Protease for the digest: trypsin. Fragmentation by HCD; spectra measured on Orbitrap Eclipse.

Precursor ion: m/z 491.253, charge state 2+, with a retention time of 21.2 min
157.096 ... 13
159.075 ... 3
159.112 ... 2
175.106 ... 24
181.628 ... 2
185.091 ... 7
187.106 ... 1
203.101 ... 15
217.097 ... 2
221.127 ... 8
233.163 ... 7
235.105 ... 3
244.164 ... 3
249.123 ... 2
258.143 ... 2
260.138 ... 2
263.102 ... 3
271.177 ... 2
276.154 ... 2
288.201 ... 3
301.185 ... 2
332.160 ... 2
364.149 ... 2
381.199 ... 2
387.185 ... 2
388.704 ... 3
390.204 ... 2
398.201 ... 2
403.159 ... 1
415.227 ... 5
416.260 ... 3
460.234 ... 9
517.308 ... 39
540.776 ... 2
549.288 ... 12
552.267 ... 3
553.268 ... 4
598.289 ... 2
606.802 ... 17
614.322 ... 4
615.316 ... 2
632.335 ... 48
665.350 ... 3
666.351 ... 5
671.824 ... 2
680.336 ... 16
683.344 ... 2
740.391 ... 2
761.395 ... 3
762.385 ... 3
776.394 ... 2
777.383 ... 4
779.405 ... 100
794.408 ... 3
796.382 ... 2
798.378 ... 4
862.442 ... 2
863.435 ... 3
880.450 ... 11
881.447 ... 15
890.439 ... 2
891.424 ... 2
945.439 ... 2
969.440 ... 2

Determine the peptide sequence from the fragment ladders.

The precursor's neutral mass is 980.491 Da, given m/z 491.253 and charge 2+.

y ions read from the C-terminal end; the starting point is water plus a proton (19.018):
y2 288.201: +269.183 = maybe L/I + R; order not shown
y3 416.260: +128.059 = Q
y4 517.308: +101.048 = T
y5 632.335: +115.027 = D
y6 779.405: +147.070 = F
y7 880.450: +101.045 = T
Last y ion to whole peptide (MH+): 101.05 = T

Result: TTFDTQ(269.183 Da), incomplete where a mass is shown.

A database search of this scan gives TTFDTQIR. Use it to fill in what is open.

The gap of 269.183 is IR, calculated 269.185.
The peptide's calculated mass is 980.493 Da.

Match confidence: confident
Annotation: 779.405 [y6] | 632.335 [y5] | 517.308 [y4] | 175.106 [a2] | 203.101 [b2] | 880.450 [y7] | 221.127 [int TF-CO] | 185.091 [b2-H2O] | 614.322 [y5-H2O] | 235.105 [int FD-CO] | 762.385 [y6-NH3] | 416.260 [y3] | 263.102 [int FD] | 288.201 [y2] | 761.395 [y6-H2O] | 381.199 [y6-H2O^2] | 390.204 [y6^2] | 615.316 [y5-NH3] | 332.160 [b3-H2O] | 862.442 [y7-H2O] | 249.123 [int TF] | 364.149 [int TFD] | 271.177 [y2-NH3]